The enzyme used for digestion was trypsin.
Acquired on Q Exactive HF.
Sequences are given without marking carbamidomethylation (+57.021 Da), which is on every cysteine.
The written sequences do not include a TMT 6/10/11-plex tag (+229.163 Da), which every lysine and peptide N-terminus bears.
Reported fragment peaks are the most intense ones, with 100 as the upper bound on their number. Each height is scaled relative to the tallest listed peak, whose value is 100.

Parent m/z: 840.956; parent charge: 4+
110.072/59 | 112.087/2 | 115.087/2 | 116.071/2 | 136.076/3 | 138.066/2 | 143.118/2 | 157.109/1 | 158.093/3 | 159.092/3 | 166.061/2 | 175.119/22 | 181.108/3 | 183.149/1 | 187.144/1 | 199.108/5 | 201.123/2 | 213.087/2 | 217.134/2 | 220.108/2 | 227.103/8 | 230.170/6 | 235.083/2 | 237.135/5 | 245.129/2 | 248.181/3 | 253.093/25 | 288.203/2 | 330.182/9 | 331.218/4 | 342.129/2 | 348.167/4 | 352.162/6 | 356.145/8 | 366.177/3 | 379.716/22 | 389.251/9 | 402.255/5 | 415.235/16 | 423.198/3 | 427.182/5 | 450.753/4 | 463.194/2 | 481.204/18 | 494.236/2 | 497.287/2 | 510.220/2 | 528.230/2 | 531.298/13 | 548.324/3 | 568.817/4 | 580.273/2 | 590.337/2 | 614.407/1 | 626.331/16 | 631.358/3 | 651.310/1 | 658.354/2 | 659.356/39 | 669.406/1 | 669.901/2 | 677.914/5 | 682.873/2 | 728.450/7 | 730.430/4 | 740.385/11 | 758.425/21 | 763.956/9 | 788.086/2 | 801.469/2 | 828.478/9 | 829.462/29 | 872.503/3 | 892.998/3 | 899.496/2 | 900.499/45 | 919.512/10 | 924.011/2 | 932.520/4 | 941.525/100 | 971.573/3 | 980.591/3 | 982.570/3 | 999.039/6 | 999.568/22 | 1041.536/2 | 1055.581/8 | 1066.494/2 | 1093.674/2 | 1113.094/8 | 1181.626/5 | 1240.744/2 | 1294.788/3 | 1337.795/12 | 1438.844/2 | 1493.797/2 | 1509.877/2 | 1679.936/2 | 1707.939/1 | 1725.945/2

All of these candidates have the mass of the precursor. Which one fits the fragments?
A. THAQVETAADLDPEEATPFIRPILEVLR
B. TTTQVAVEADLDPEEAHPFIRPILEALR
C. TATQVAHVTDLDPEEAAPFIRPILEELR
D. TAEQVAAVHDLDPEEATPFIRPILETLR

TAEQVAAVHDLDPEEATPFIRPILETLR, option D.

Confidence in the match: 99%
Labelled peaks: 110.072 immonium H, 112.087 immonium R-17, 157.109 y1-18, 158.093 y1-17, 175.119 y1, 199.108 int TP, 213.087 int DP, 217.134 int PF-28, 227.103 int PE, 230.170 whole tag, 237.135 int VH, 245.129 int PF, 253.093 int HD, 288.203 y2, 331.218 b1, 342.129 int DPE, 352.162 int VHD, 356.145 int PEE, 366.177 int HDL, 389.251 y3, 402.255 b2, 423.198 int AVHD, 427.182 int PEEA, 481.204 int HDLD, 528.230 int PEEAT, 531.298 b3, 568.817 b9^2+, 626.331 b10^2+, 631.358 a4, 659.356 b4, 669.406 y11-17^2+, 677.914 y11^2+, 682.873 b11^2+, 730.430 a5, 740.385 b12^2+, 758.425 b5, 763.956 y13^2+, 788.086 y20^3+, 801.469 a6, 828.478 y14^2+, 829.462 b6, 872.503 a7, 892.998 y15^2+, 900.499 b7, 932.520 y16-18^2+, 941.525 y16^2+, 971.573 a8, 980.591 y8-17, 999.039 y17^2+, 999.568 b8, 1055.581 y18^2+, 1093.674 y9-17, 1113.094 y19^2+, 1181.626 y20^2+, 1240.744 y10-17, 1337.795 y11-17, 1438.844 y12-17, 1509.877 y13-17